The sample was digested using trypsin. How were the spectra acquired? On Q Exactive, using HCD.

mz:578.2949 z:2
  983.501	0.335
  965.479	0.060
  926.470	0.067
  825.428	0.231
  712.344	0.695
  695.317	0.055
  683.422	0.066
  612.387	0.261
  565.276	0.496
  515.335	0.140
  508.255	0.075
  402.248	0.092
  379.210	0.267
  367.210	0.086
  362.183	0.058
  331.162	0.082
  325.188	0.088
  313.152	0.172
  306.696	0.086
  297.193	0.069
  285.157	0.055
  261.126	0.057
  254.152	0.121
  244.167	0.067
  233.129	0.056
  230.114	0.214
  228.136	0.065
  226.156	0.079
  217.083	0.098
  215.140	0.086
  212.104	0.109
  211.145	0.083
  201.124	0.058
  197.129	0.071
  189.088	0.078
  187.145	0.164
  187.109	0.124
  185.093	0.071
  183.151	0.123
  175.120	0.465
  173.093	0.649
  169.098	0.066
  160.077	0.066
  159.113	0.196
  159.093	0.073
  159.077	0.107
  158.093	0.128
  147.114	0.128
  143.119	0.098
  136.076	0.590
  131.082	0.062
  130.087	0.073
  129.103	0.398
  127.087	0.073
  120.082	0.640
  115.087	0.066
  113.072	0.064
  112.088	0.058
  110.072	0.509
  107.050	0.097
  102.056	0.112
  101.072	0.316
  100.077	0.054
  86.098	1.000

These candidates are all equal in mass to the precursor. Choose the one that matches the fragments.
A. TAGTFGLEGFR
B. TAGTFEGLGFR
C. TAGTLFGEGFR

C (TAGTLFGEGFR). Matches among the b and y ions: 9 for A, 8 for B and 11 for C.

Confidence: 99%
Fragment matches:
ion	m/z
immonium L/I	86.098
immonium E	102.056
immonium R-NH3	112.088
immonium F	120.082
int(GT-CO)	131.082
y1-NH3	158.093
int(GT)	159.077
b2	173.093
y1	175.120
int(TL-CO)	187.145
int(TL-H2O)	197.129
b3-H2O	212.104
int(TL)	215.140
b3	230.114
b4-H2O	313.152
b4	331.162
y3-NH3	362.183
y3	379.210
y4	508.255
y5	565.276
y6-NH3	695.317
y6	712.344
y7	825.428
y8	926.470
y9-H2O	965.479
y9	983.501